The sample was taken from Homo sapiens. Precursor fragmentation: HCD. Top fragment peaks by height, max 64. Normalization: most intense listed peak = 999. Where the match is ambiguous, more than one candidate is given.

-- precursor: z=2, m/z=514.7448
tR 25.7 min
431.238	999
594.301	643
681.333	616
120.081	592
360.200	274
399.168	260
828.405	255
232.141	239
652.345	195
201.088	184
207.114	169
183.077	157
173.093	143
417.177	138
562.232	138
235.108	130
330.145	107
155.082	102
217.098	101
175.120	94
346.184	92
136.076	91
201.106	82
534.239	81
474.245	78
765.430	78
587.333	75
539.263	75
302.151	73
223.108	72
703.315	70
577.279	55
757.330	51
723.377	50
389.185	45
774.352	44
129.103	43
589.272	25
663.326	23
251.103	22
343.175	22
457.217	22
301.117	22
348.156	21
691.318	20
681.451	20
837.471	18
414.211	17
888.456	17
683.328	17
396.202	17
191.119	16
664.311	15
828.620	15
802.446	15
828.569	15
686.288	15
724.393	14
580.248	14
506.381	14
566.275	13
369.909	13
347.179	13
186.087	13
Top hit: EAFSYAQGR (high, 99%)
PTMs: none
Share of listed intensity explained: 73%
Protein: Toll-like receptor 5 (TLR5, O60602)
Protein positions: 770-778
What each peak is: 120.08 imm(F), 136.08 imm(Y), 173.09 a2, 175.12 y1, 183.08 b2-H2O, 186.09 int. QG, 201.09 b2, 207.11 int. FS-CO, 217.10 int. FS-H2O, 223.11 int. SY-CO, 232.14 y2, 235.11 int. FS, 251.10 int. SY, 330.15 b3-H2O, 343.18 y3-NH3, 348.16 b3, 360.20 y3, 414.21 y4-NH3, 417.18 b4-H2O, 431.24 y4, 577.28 y5-NH3, 594.30 y5, 663.33 y6-H2O, 664.31 y6-NH3, 681.33 y6, 828.41 y7